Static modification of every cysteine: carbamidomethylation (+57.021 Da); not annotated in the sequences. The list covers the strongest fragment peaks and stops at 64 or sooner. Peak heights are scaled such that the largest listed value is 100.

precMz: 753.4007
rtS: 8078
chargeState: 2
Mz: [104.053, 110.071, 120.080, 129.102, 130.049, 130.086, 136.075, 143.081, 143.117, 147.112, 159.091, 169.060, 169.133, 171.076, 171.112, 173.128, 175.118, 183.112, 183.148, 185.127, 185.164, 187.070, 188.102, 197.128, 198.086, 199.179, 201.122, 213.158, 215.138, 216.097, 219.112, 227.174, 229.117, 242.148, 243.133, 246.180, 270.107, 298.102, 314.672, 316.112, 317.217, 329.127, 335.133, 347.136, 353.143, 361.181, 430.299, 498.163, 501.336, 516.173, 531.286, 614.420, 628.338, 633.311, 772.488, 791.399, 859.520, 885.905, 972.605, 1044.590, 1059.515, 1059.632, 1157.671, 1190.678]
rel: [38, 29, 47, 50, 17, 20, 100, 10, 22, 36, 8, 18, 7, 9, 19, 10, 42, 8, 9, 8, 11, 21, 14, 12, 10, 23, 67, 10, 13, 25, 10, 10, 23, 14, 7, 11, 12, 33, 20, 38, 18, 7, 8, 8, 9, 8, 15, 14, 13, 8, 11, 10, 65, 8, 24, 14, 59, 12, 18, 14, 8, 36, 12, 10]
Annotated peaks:
ion	m/z
y1 +K	147.112
y2 +V	246.180
y3 +A	317.217
y4 +L	430.299
y5 +A	501.336
y6 +L	614.420
y8 +SA	772.488
y9 +S	859.520
y10 +L	972.605
y11 +S	1059.632
y12 +M	1190.678
b2 +EG	187.070
b3 +E	316.112
y1-H2O	129.102
y1-NH3	130.086
b2-H2O	169.060
b3-H2O	298.102
b5-H2O	516.173
immonium M	104.053
Suggested sequence: EGEMSLSSALALAVK
Probability correct: 99%
PTMs: none | Calculated mass: 1504.7807 Da | Bond coverage: 12 of 14 | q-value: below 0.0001 | Observed mass: 1504.787 Da | Residues whose order the peaks leave open: E1-G2, S8-A9

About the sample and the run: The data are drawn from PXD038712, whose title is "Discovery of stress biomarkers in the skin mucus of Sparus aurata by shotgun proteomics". The sample was sourced from Sparus aurata. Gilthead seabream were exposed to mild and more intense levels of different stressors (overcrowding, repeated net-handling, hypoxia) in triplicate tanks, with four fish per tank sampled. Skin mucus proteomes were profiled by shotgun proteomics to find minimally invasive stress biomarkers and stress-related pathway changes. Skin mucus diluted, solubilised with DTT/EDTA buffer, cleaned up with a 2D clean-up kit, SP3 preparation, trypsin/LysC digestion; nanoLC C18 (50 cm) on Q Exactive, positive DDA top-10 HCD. The protease here was trypsin. The instrument used was Q Exactive.